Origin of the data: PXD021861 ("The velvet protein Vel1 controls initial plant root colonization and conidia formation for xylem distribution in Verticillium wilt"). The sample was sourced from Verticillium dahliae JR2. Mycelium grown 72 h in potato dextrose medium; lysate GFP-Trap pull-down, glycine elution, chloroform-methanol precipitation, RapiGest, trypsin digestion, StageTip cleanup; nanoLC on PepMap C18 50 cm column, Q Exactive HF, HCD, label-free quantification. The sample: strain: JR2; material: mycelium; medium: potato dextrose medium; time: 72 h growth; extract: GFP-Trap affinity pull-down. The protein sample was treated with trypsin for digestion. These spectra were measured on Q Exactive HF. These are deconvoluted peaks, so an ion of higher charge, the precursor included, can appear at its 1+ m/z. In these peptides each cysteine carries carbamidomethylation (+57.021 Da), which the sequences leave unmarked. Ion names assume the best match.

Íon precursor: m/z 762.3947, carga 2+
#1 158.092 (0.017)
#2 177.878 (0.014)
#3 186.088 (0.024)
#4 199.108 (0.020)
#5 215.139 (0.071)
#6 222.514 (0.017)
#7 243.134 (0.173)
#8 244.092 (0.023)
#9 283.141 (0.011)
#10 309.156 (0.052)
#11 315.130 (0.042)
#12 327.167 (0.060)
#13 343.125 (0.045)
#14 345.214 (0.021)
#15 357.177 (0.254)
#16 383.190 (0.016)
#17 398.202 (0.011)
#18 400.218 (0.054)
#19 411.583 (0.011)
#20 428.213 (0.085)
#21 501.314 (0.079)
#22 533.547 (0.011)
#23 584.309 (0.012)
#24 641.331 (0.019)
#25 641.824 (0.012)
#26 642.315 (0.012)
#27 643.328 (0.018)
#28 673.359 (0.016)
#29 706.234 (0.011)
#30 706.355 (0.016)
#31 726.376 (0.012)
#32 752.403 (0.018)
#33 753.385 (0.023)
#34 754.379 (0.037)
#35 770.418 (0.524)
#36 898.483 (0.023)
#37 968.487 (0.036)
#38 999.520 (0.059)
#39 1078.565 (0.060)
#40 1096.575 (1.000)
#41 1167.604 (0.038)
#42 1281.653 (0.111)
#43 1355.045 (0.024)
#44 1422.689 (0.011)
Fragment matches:
345.214: y3
501.314: y4
673.359: y6
770.418: y7
999.520: y9
1096.575: y10
1167.604: y11
584.309: y11^2+
1281.653: y12
641.331: y12^2+
243.134: b2
357.177: b3
428.213: b4
754.379: b7
752.403: y7-H2O
1078.565: y10-H2O
215.139: a2
400.218: a4
726.376: a7
753.385: p-H2O^2+
158.092: internal NA-CO
186.088: internal NA
199.108: internal PT
244.092: internal EN
283.141: internal NAP
309.156: internal PTQ-H2O
315.130: internal ENA
327.167: internal PTQ
398.202: internal APTQ
Peptide matches:
1. IENAPTQPGDRPTK | 99%
Mods: none | Chemical formula: C64H106N20O23 | Theoretical neutral mass: 1522.7740 Da | Mass error: +0.6 ppm | Explained intensity: 91% | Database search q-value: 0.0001 | Order taken from the database: I1-E2, T6-Q7, G9-D10, P12-K14